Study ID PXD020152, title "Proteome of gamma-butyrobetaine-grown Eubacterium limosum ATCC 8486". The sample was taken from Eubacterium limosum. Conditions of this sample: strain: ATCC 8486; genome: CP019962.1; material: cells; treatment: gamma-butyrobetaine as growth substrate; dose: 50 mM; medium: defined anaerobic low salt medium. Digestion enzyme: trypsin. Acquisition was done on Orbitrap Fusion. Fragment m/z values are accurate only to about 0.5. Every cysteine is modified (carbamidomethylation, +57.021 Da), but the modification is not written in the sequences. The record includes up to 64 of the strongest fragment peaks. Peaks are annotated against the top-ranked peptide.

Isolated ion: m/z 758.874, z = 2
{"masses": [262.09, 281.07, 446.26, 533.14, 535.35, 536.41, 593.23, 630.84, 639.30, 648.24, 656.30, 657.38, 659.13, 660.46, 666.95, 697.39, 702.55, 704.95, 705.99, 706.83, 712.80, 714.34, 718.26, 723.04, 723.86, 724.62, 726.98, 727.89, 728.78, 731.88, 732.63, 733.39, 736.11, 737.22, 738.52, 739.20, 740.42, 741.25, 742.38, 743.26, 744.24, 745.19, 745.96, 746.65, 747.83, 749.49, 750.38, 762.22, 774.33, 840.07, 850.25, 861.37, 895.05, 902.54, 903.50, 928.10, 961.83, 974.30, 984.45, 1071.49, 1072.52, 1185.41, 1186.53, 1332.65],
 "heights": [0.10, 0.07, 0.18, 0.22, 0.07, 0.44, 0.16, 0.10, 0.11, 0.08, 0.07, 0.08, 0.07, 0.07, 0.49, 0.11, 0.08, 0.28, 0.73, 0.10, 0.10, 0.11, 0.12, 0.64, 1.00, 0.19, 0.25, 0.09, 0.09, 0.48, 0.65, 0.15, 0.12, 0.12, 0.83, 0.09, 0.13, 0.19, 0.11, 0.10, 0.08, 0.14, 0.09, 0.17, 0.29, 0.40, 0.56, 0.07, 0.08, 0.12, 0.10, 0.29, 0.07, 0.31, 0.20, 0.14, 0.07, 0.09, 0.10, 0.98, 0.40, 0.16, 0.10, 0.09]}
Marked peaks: 533.14 y4, 648.24 y5, 762.22 y6, 861.37 y7, 974.30 y8, 1071.49 y9, 536.41 y9²⁺, 1185.41 y10, 593.23 y10²⁺, 1332.65 y11, 666.95 y11²⁺, 702.55 y12²⁺, 446.26 b4, 656.30 b6, 984.45 b9, 639.30 b6-NH3, 749.49 p-H2O²⁺, 1072.52 y9 iso1, 1186.53 y10 iso1
Candidates, best first:
- IAFNPLVNDNEDR	99%
PTMs: none | Calculated mass: 1515.7318 Da | Intensity explained: 32% | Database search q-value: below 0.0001 | Precursor neutral mass: 1515.733 Da | Order not shown by the fragments: N10-R13